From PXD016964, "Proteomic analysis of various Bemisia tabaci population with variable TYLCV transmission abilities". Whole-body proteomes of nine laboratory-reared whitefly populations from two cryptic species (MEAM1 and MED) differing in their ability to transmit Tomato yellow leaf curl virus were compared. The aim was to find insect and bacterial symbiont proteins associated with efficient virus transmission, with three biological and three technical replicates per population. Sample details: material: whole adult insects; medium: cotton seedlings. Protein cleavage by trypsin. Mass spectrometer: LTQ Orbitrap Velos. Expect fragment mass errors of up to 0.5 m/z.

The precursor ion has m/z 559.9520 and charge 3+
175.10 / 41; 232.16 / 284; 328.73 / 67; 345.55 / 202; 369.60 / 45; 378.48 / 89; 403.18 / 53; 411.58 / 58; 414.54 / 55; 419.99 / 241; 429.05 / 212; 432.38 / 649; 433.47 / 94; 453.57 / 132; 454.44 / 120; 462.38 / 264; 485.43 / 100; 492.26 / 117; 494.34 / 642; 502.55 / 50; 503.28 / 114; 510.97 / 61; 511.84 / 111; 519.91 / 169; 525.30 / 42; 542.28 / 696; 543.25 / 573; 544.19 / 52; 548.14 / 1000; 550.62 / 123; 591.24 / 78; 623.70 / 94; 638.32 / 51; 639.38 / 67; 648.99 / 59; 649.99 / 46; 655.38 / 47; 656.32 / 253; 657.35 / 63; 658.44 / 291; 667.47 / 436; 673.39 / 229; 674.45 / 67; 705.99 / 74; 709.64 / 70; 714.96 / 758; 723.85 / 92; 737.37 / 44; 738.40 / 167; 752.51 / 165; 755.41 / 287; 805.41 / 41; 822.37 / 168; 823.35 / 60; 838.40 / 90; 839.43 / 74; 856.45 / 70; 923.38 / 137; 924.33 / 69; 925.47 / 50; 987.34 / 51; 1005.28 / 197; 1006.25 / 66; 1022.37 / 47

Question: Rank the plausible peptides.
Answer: QNLNSVVTC[Methylthio]LQSLGR
How sure: confident

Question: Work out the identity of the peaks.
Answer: 175.10 (y1+), 232.16 (y2+), 378.48 (b7++), 419.99 (b8-H2O++), 429.05 (b8++), 432.38 (y4+), 433.47 (y4+ isotope), 462.38 (y8++), 494.34 (b9-H2O++), 511.84 (y9++), 542.28 (y5-H2O+), 623.70 (b11++), 638.32 (b6-H2O+), 639.38 (b6-NH3+), 655.38 (y6-H2O+), 656.32 (b6+), 657.35 (b6+ isotope), 658.44 (b12-H2O++), 667.47 (b12++), 673.39 (y6+), 674.45 (y6+ isotope), 714.96 (b13-H2O++), 723.85 (b13++), 737.37 (b7-H2O+), 738.40 (b7-NH3+), 752.51 (b14++), 755.41 (b7+), 822.37 (y7+), 823.35 (y7+ isotope), 838.40 (b8-H2O+), 856.45 (b8+), 923.38 (y8+), 924.33 (y8+ isotope), 1022.37 (y9+)

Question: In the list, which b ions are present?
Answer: b6, b7, b8, b11, b12, b13 and b14.

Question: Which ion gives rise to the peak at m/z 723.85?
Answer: That's b13++ at m/z 723.85, in other words the first 13 residues (QNLNSVVTCLQSL), charge 2+.

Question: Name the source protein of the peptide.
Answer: Transgelin (BEMITA_LOCUS3501, A0A9P0F057), residues 117 to 131.

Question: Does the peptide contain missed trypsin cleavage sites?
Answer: No.